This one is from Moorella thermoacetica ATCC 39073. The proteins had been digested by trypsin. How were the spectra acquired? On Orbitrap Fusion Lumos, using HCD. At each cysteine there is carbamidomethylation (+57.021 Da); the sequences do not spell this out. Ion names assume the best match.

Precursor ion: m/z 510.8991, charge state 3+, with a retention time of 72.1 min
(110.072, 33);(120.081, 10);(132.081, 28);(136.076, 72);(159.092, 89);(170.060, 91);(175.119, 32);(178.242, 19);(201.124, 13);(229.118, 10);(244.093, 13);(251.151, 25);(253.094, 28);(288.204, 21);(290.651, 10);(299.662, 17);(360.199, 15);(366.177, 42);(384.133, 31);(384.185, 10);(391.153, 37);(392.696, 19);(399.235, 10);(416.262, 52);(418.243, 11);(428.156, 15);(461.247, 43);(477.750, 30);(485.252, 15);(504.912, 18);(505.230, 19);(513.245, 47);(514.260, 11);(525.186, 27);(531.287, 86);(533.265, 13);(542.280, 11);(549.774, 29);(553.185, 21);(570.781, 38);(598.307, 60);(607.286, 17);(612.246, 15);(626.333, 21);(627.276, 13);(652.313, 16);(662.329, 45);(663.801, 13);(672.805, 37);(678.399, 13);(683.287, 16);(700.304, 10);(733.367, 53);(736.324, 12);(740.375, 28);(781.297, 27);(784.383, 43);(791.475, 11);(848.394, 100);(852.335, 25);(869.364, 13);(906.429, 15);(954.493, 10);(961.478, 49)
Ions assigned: 175.119 y1 +R, 288.204 y2 +L, 416.262 y3 +Q, 531.287 y4 +D, 662.329 y5 +M, 733.367 y6 +A, 848.394 y7 +D, 961.478 y8 +L, 549.774 y9++ +H, 607.286 y10++ +D, 672.805 y11++ +M, 869.364 b7, 399.235 y3-NH3, 514.260 y4-NH3, 663.801 y11-H2O++, 505.230 parent-NH3+++, 366.177 int DHL, 384.133 int MDH, 110.072 immonium H, 159.092 immonium W
Best match: WMDHLDAMDQLR, probability 0.99
Mods: none
Monoisotopic mass: 1529.6755 Da
Precursor mass error: -0.0 ppm
Bond coverage: 11 of 11
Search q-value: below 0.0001